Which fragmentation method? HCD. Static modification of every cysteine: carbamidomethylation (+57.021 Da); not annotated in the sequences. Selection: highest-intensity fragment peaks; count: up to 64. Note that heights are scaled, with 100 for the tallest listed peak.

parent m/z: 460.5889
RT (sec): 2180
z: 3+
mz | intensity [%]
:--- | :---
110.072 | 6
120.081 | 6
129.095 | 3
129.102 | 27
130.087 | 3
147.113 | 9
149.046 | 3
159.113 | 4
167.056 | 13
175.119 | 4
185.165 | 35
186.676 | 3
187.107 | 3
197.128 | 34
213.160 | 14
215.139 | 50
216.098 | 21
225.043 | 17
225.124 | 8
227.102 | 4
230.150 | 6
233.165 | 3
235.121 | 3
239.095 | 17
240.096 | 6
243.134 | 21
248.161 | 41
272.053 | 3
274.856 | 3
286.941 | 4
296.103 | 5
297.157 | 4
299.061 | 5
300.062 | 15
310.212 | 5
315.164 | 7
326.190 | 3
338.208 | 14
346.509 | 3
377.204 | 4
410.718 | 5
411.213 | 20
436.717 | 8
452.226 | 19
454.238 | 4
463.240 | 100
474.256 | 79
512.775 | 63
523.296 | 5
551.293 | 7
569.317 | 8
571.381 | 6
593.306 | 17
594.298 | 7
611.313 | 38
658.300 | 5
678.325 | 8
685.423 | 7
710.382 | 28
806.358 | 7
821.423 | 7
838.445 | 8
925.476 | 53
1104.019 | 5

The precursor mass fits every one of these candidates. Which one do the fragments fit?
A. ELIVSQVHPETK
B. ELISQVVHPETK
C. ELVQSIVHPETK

Answer: A
Matching the b and y ions to the spectrum gives 12 for A, 9 for B and 8 for C.

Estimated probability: 99%
Assigned peaks: 110.072 [imm. H]; 129.102 [y1-H2O]; 130.087 [y1-NH3]; 147.113 [y1]; 159.113 [int VS-CO]; 185.165 [int IV-CO]; 187.107 [int VS]; 213.160 [int IV]; 215.139 [a2]; 216.098 [int SQ]; 225.124 [b2-H2O]; 227.102 [int PE]; 230.150 [y2-H2O]; 235.121 [int HP]; 243.134 [b2]; 248.161 [y2]; 297.157 [y5-H2O²⁺]; 315.164 [int VSQ]; 338.208 [b3-H2O]; 377.204 [y3]; 410.718 [y7-H2O²⁺]; 411.213 [y7-NH3²⁺]; 452.226 [int SQVH]; 454.238 [y8-H2O²⁺]; 463.240 [y8²⁺]; 474.256 [y4]; 512.775 [y9²⁺]; 569.317 [y10²⁺]; 593.306 [y5-H2O]; 611.313 [y5]; 710.382 [y6]; 821.423 [y7-NH3]; 838.445 [y7]; 925.476 [y8]